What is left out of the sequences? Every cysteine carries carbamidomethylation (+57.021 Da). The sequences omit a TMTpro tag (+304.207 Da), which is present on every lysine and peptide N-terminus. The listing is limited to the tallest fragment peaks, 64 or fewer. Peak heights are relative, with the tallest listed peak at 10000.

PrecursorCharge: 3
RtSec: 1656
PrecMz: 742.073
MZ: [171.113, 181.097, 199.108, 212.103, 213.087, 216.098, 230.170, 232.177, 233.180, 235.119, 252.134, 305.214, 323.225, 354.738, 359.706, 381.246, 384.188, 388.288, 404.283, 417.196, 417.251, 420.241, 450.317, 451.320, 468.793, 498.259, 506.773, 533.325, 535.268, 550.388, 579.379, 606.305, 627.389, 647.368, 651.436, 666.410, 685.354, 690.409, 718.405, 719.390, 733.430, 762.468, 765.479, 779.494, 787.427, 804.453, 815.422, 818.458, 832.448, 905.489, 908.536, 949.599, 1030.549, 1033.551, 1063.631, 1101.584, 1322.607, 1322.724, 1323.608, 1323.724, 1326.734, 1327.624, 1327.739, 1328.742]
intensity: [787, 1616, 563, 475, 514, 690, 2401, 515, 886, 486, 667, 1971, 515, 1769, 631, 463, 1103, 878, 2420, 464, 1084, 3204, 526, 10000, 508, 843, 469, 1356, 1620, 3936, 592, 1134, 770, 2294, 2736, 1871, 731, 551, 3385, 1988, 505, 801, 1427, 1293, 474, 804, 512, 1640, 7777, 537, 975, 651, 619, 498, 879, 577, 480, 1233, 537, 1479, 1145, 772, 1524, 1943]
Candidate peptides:
1) VENANPTANTEQTVK | 99%
Molecular formula: C82[13C]14H160N22[15N]4O33; Theoretical neutral mass: 2223.1992 Da; Explained intensity: 54%; Order not fixed by the main ion series: P6-T7, N9-T10
Identified fragments: 451.32 -> y1; 550.39 -> y2; 651.44 -> y3; 779.49 -> y4; 908.54 -> y5; 404.28 -> b1; 533.33 -> b2; 647.37 -> b3; 718.41 -> b4; 832.45 -> b5; 1030.55 -> b7; 1101.58 -> b8; 762.47 -> y4-NH3; 381.25 -> y4-H2O^2; 815.42 -> b5-NH3; 690.41 -> a4; 804.45 -> a5; 171.11 -> internal-PT-CO; 181.10 -> internal-PT-H2O; 199.11 -> internal-PT; 212.10 -> internal-NP; 216.10 -> internal-NT; 384.19 -> internal-ANPT; 305.21 -> whole tag

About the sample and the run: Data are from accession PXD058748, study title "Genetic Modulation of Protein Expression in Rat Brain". Species: Rattus norvegicus. Conditions of this sample: material: whole brain. Proteolysis: trypsin. Mass spectrometer Orbitrap Fusion, fragmentation HCD.